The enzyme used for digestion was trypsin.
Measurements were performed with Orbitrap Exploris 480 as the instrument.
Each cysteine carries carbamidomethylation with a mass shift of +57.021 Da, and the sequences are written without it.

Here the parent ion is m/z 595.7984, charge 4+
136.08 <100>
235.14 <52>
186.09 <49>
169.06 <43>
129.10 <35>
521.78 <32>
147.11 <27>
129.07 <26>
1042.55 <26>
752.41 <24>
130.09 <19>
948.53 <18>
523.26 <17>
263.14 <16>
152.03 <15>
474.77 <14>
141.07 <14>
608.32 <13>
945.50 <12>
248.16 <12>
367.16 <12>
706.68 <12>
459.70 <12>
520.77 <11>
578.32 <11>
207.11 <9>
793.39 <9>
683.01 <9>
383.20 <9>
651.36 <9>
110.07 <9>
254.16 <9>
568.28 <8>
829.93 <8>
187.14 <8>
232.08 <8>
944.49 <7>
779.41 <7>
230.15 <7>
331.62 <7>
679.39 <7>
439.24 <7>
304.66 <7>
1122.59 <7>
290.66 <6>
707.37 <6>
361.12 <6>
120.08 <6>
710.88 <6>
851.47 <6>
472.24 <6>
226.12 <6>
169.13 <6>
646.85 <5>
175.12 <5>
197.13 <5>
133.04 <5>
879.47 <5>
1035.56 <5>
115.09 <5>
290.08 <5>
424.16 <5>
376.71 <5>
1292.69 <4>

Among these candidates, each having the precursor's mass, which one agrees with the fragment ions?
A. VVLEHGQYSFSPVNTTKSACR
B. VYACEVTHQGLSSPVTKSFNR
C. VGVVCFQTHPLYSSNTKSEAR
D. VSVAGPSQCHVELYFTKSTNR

B; VYACEVTHQGLSSPVTKSFNR. Count the b and y ions that match: 3 for A, 19 for B, 1 for C and 1 for D.

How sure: 0.99
Peak annotations:
| m/z | ion |
|---|---|
| 110.07 | immonium H |
| 120.08 | immonium F |
| 133.04 | immonium C(cam) |
| 136.08 | immonium Y |
| 175.12 | y1 |
| 235.14 | a2 |
| 263.14 | b2 |
| 361.12 | internal-ACE |
| 376.71 | y6²⁺ |
| 474.77 | y8²⁺ |
| 523.26 | y4 |
| 646.85 | y12²⁺ |
| 651.36 | y5 |
| 683.01 | y18³⁺ |
| 706.68 | y19³⁺ |
| 710.88 | y13²⁺ |
| 752.41 | y6 |
| 779.41 | y14²⁺ |
| 829.93 | y15²⁺ |
| 851.47 | y7 |
| 879.47 | y16²⁺ |
| 948.53 | y8 |
| 1035.56 | y9 |
| 1122.59 | y10 |
| 1292.69 | y12 |